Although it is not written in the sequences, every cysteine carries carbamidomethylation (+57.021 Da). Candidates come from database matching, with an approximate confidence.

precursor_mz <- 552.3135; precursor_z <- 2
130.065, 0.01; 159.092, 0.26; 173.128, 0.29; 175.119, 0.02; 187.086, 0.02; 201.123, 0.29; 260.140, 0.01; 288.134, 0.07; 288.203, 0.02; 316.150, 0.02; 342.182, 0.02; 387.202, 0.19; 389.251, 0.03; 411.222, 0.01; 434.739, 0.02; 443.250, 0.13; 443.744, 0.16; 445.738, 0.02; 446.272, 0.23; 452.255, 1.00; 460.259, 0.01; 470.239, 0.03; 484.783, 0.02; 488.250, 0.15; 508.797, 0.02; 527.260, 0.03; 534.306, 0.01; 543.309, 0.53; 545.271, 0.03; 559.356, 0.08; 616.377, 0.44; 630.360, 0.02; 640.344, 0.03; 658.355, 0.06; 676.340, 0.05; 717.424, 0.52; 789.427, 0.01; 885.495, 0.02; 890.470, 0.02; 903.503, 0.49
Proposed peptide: SLWTGLGTIR (99%)
Modified residues: none | Formula: C50H82N14O14 | Precursor error: -0.9 ppm | Measured neutral mass: 1102.612 Da | Order taken from the database: none
Matched peaks: {"159.092": "Imm-W", "173.128": "a2", "175.119": "y1", "201.123": "b2", "260.140": "internal-WT-CO", "288.134": "internal-WT", "288.203": "y2", "387.202": "b3", "389.251": "y3", "443.250": "y8-H2O 2+", "443.744": "y8-NH3 2+", "446.272": "y4", "452.255": "y8 2+", "470.239": "b4-H2O", "488.250": "b4", "508.797": "y9 2+", "527.260": "b5-H2O", "543.309": "prec-H2O 2+", "545.271": "b5", "559.356": "y5", "616.377": "y6", "630.360": "a6", "640.344": "b6-H2O", "658.355": "b6", "717.424": "y7", "885.495": "y8-H2O", "903.503": "y8"}

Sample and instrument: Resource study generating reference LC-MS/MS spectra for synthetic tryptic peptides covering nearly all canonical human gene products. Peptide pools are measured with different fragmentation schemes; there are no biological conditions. Conditions of this sample: run type: standard. Fragmentation technique: HCD. The sample consists of synthetic peptides.